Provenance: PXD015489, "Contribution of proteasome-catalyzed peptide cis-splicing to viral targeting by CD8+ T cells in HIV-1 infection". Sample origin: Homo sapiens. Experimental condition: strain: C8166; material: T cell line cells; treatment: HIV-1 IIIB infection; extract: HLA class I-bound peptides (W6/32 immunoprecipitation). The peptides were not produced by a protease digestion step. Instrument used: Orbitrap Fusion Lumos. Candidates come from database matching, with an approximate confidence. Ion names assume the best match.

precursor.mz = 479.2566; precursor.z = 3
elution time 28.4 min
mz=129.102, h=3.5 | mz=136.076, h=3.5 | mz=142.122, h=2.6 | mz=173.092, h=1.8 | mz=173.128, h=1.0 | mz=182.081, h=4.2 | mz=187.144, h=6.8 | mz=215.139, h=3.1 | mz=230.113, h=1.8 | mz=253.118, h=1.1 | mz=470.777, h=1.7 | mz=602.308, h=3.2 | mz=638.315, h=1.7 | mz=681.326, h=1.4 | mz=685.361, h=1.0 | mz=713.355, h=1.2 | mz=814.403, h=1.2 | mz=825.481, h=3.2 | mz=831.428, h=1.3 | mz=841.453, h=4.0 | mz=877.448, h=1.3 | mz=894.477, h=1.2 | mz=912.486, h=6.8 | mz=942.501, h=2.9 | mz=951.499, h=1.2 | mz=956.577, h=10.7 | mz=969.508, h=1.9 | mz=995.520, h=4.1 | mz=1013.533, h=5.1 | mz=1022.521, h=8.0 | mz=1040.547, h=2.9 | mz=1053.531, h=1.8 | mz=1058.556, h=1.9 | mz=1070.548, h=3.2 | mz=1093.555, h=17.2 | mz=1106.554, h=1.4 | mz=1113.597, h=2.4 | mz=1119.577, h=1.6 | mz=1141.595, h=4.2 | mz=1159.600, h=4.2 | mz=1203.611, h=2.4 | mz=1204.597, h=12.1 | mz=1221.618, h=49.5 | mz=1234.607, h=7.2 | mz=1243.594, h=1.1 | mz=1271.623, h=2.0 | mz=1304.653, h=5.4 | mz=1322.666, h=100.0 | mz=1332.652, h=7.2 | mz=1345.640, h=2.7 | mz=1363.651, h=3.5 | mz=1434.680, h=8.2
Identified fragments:
  136.08 imm Y
  182.08 y1
  187.14 a2
  215.14 b2
  230.11 int TQ
  253.12 y2
  602.31 y11-H2O++
  638.32 y6
  1022.52 y9
  1093.56 y10
  1203.61 y11-H2O
  1204.60 y11-NH3
  1221.62 y11
  1304.65 y12-H2O
  1322.67 y12
Rank 1: ITQALRDEKAGAY (prob. 0.99)
Intensity explained: 66% | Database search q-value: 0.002 | Residues the ladder does not order: L5-D7, E8-G11